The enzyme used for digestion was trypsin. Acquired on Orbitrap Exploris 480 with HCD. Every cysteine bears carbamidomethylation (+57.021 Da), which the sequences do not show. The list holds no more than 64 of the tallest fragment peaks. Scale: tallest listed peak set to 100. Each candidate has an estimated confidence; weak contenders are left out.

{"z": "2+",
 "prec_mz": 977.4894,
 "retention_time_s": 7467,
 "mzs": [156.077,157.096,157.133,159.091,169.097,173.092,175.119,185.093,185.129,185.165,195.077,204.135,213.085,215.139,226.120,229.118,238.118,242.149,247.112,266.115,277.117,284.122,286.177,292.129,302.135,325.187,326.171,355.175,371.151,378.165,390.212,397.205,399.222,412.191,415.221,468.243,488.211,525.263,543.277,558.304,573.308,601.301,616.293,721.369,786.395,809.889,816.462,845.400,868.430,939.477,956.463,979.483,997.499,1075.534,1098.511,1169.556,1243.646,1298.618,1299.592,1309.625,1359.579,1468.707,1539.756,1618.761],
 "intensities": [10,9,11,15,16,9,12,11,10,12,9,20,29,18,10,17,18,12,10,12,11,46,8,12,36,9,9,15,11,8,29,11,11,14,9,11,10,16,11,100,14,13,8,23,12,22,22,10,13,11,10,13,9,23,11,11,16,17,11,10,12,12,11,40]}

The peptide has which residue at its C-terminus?
Lysine, K.

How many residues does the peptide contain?
A total of 18 residues.

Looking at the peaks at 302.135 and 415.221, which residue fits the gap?
Peak-to-peak difference 113.086; matches leucine or isoleucine (L/I), residue mass 113.084.

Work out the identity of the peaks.
204.135,y2
390.212,y3
558.304,y5
721.369,y6
868.430,y7
1098.511,y9
1169.556,y10
1298.618,y11
1468.707,y13
1539.756,y14
302.135,b3
415.221,b4
543.277,b6
979.483,y8-H2O
213.085,b2-H2O
284.122,b3-H2O
397.205,b4-H2O
468.243,b5-H2O
525.263,b6-H2O
939.477,b10-H2O
157.133,internal AL-CO
169.097,internal PA
173.092,internal TA
185.129,internal AL
242.149,internal LAG
277.117,internal EF
286.177,internal TAL
355.175,internal PAW
378.165,internal TEF
159.091,Imm-W

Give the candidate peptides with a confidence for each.
ETALAGIEATEFYPAWGK (highly likely)

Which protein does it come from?
Isoleucine--tRNA ligase (ileS, Q1LJB8), residues 453 to 470.

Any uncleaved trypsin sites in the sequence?
The peptide contains none.

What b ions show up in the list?
b3, b4 and b6.

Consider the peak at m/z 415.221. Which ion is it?
m/z 415.221 is due to b4, that is, the first 4 residues (ETAL), charge 1+.